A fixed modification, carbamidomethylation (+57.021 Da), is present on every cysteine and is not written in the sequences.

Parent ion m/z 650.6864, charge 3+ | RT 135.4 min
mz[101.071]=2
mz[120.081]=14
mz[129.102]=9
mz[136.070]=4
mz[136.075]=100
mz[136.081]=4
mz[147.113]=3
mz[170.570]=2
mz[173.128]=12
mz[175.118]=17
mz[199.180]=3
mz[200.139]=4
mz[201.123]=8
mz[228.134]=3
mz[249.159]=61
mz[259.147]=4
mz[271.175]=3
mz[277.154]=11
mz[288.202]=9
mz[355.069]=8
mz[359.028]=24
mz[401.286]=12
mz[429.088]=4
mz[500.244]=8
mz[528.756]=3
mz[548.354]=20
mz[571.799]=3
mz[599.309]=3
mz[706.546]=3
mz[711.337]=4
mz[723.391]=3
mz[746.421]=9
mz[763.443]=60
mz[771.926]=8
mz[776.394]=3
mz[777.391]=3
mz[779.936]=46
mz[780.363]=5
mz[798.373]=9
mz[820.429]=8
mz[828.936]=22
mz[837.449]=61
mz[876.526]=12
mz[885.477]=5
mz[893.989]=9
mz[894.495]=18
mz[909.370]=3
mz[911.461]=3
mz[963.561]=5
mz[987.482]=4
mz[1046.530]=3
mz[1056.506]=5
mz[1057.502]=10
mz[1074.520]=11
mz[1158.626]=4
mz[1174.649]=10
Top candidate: YLDLRDPNSLNTFILR
Est. probability: 99%
Not ruled out: none
Calculated mass: 1949.0371 Da
Error: +0.2 ppm
Bond coverage: 12 of 15
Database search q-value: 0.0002
Protein: Aspartate--tRNA(Asp/Asn) ligase (aspS, B9L9Y6)
Location: 128-143
Observed mass: 1949.037 Da
Fragment matches: 120.081 imm F | 136.075 imm Y | 173.128 int. SL-CO | 175.118 y1+ | 200.139 int. LN-CO | 201.123 int. SL | 228.134 int. LN | 249.159 a2+ | 259.147 b2-H2O+ | 271.175 y2-NH3+ | 277.154 b2+ | 288.202 y2+ | 401.286 y3+ | 500.244 int. DLRD | 528.756 b9-H2O++ | 548.354 y4+ | 723.391 y12++ | 746.421 y6-NH3+ | 763.443 y6+ | 776.394 b6+ | 779.936 y13++ | 828.936 y14-NH3++ | 837.449 y14++ | 876.526 y7+ | 885.477 y15-NH3++ | 893.989 y15++ | 894.495 y15++ M+1 | 963.561 y8+ | 987.482 b8+ | 1046.530 a9+ | 1056.506 b9-H2O+ | 1057.502 b9-NH3+ | 1074.520 b9+ | 1174.649 y10+

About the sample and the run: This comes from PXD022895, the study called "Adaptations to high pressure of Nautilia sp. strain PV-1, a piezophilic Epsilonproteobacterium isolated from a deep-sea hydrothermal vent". Species: Nautilia sp. PV-1. The sample: strain: PV-1; material: cells; genome: NZ_CP026530. The protein sample was treated with trypsin for digestion. The instrument in this experiment was Q Exactive HF.